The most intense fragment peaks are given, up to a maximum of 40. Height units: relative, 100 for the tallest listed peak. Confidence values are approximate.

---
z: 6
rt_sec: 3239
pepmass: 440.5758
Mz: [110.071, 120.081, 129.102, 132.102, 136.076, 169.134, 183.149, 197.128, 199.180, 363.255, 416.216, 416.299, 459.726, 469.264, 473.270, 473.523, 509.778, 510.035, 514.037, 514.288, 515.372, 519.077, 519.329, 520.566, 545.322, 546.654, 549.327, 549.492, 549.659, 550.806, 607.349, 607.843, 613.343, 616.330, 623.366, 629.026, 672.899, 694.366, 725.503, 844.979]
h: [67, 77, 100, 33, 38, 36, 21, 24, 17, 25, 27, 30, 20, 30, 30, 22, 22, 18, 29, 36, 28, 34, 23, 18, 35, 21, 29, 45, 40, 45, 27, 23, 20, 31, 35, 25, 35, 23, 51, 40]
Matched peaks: 132.102 = y1, 416.299 = y3, 515.372 = y4, 725.503 = y6, 363.255 = y6^2+, 694.366 = b6, 416.216 = b7^2+, 459.726 = b8^2+, 110.071 = Imm-H, 120.081 = Imm-F
Peptide matches:
- RAISHEHSPSDLEAHFVPLVKRL | strong, 90%
Modifications: none; Molecular formula: C118H188N36O33; Calculated monoisotopic mass: 2637.4140 Da; Species: Homo sapiens; Measured neutral mass: 2637.411 Da; Order not shown by the fragments: R1-E6, P9-V17, P18-L19, K21-R22

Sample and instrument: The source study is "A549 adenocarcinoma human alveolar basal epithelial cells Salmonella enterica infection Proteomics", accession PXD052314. Species listed for the study: Escherichia coli and Homo sapiens. Which protease was used? None; the peptides were measured undigested. Mass spectrometer Orbitrap Exploris 480, fragmentation HCD.